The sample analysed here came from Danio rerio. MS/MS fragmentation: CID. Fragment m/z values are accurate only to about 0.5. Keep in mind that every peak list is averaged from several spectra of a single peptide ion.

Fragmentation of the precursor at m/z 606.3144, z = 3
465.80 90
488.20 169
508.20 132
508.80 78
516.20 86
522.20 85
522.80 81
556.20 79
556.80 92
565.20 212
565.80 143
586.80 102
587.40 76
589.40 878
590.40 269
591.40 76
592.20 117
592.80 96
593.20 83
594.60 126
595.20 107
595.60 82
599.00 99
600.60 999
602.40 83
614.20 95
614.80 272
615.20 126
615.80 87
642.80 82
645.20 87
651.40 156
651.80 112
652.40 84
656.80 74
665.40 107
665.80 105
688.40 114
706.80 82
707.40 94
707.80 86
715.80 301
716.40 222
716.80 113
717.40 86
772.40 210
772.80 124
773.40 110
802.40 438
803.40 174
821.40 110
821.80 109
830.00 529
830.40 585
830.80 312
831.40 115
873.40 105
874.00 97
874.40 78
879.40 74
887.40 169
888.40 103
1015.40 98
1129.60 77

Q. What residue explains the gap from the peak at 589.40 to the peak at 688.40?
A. Peak-to-peak difference 99.00; matches valine (V), residue mass 99.07.

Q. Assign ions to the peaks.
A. y8++ = 465.80 | y4 or a5 = 488.20 | b9++ = 508.20 | b5 = 516.20 | y9++ = 522.80 | b10-H2O++ = 556.20 | b10++ = 565.20 | y10++ = 586.80 | y5 = 589.40 | y5 13C = 590.40 | precursor-H2O+++ = 600.60 | b11++ = 614.80 | b6 = 645.20 | y11++ = 651.40 | b12++ = 665.40 | y6 = 688.40 | y12++ = 715.80 | y13++ = 772.40 | y7 = 802.40 | y7 13C = 803.40 | y14++ = 830.40 | y15++ = 873.40 | b8 = 887.40 | b8 13C = 888.40 | b9 = 1015.40 | b10 = 1129.60

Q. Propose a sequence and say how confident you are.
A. ASDLEEELKNVTNNLK
Conf.: 0.99
Other contenders: none

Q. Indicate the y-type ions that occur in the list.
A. y5, y6, y7, y8, y9, y10, y11, y12, y13, y14 and y15.

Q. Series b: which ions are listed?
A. b5, b6, b8, b9, b10, b11 and b12.